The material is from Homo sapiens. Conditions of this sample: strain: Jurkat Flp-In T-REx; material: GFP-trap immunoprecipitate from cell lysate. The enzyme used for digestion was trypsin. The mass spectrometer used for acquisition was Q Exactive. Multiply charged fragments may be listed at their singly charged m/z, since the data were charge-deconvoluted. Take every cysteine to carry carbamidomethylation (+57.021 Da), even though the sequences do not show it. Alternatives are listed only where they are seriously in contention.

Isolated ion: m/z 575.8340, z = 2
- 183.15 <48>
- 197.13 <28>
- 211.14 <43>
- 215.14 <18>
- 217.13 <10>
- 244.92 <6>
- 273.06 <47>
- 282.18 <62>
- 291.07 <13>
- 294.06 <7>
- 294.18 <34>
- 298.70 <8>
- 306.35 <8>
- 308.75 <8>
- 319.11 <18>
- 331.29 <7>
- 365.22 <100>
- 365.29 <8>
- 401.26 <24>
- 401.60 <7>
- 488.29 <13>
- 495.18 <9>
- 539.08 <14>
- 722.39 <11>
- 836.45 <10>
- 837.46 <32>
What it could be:
* LPVFNKSAFK, 0.90
Modified residues: none | Molecular formula: C56H87N13O13 | Monoisotopic mass: 1149.6546 Da | Mass error: -1.0 ppm | Share of listed intensity explained: 38% | Cleavages seen: 3 of 9 | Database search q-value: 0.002 | From protein: [Pyruvate dehydrogenase (acetyl-transferring)] kinase isozyme 4, mitochondrial (PDK4, Q16654) | Protein positions: 375-384 | Taxon: Homo sapiens | Measured neutral mass: 1149.653 Da | Residues whose order the peaks leave open: L1-P2, V3-S7, F9-K10
Interpreted peaks:
| m/z | ion |
|---|---|
| 183.15 | a2 |
| 211.14 | b2 |
| 294.18 | y2 |
| 365.22 | y3 |